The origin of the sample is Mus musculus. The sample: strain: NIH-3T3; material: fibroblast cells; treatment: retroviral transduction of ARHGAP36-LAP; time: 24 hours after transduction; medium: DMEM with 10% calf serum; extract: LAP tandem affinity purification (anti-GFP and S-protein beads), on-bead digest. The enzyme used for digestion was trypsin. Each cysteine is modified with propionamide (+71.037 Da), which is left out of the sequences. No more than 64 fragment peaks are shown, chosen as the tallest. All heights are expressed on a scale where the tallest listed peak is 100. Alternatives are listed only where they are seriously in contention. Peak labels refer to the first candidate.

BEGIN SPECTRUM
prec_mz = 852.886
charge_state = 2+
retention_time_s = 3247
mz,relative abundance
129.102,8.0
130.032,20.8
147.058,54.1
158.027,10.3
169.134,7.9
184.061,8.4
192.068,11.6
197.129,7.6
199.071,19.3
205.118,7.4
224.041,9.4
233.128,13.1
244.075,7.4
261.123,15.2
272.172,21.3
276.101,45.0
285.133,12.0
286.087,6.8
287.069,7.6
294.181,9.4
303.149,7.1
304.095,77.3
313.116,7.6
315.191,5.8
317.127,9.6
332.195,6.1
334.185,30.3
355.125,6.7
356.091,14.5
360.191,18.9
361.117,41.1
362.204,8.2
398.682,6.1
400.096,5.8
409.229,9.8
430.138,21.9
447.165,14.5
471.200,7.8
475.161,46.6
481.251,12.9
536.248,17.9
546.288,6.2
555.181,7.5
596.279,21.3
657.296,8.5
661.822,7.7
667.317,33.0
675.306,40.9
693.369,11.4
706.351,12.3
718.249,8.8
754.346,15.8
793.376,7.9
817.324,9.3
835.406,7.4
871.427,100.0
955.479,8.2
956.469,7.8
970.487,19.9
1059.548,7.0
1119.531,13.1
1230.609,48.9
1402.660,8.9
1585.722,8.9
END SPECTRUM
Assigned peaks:
mz,ion
205.118,y2 +SV
675.306,y6
871.427,y8 +PV
970.487,y9 +V
1230.609,y11 +PY
304.095,b2 +CE
361.117,b3 +G
475.161,b4 +N
657.296,y6-H2O
286.087,b2-H2O
555.181,b5-NH3
718.249,b6-NH3
817.324,b7-NH3
147.058,a1
276.101,a2
447.165,a4
169.134,int VP-CO
197.129,int VP
233.128,int PY-CO
261.123,int PY
285.133,int HF
334.185,int PVH
360.191,int PYV
471.200,int HFDA
481.251,int PVHF
596.279,int PVHFD
667.317,int PVHFDA
693.369,int PYVPVH
Best hit: CEGNPYVPVHFDASV
Confidence in the match: confident
Modifications: only the fixed ones; Molecular formula: C76H109N19O24S; Matched intensity: 66%; Bond coverage: 7 of 14; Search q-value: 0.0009; Protein: Ribonuclease pancreatic (RNASE1, P61823); Protein positions: 136-150; Cleavage: one end was not made by the enzyme; Order taken from the database: C1-E2, P5-Y6, P8-V9, H10-A13, S14-V15